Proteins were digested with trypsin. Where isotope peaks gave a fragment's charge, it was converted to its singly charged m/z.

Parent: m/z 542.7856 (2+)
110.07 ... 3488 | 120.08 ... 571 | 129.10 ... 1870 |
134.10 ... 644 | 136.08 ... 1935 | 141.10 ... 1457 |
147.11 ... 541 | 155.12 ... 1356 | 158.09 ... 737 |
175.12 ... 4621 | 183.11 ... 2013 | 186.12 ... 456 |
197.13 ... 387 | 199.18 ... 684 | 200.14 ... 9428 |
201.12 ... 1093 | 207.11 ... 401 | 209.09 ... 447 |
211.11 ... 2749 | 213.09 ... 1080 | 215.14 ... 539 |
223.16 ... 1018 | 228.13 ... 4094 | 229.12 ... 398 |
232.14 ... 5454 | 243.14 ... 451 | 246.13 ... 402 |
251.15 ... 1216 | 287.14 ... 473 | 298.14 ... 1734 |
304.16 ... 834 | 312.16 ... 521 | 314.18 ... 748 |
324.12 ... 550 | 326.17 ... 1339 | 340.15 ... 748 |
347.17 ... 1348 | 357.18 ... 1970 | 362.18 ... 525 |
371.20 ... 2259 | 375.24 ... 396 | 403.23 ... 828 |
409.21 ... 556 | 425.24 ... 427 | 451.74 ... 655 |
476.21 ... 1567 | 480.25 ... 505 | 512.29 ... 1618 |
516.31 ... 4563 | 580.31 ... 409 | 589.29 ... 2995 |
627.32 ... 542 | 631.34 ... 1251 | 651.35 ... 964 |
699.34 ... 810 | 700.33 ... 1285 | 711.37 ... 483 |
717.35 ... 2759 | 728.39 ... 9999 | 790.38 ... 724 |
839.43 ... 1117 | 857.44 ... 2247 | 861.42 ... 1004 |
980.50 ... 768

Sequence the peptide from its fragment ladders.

From precursor m/z 542.7856 and charge 2+, the neutral mass comes to 1083.557 Da.

The y ions, taken from the C-terminus, build up from water plus a proton (19.018):
y1 175.12: +156.10 = R
y2 304.16: +129.04 = E
y3 403.23: +99.07 = V
y4 516.31: +113.08 = L/I
y5 631.34: +115.03 = D
y6 728.39: +97.05 = P
y7 857.44: +129.05 = E
Step from the last y ion to MH+: 227.12 = perhaps A + R, or L/I + N, or Q + V (order unknown)

b ions, from the N-terminus, starting at a proton (1.007):
b2 228.13: +227.12 = perhaps A + R, or L/I + N, or Q + V (order unknown)
b3 357.18: +129.05 = E

That gives [gap 227.12]EPDLVER; these steps do not settle the rest. Read L as L or I.

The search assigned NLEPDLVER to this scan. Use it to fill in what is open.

227.12: NL, 227.127 by calculation
Whole peptide: calculated 1083.556 Da, measured 1083.557.

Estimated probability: 99%
Annotation:
175.12	y1
304.16	y2
403.23	y3
516.31	y4
631.34	y5
728.39	y6
857.44	y7
228.13	b2
357.18	b3
158.09	y1-NH3
287.14	y2-NH3
711.37	y6-NH3
839.43	y7-H2O
211.11	b2-NH3
340.15	b3-NH3
200.14	a2
201.12	internal DL-CO
213.09	internal PD
215.14	internal LE-CO
229.12	internal DL
243.14	internal LE
326.17	internal PDL
425.24	internal PDLV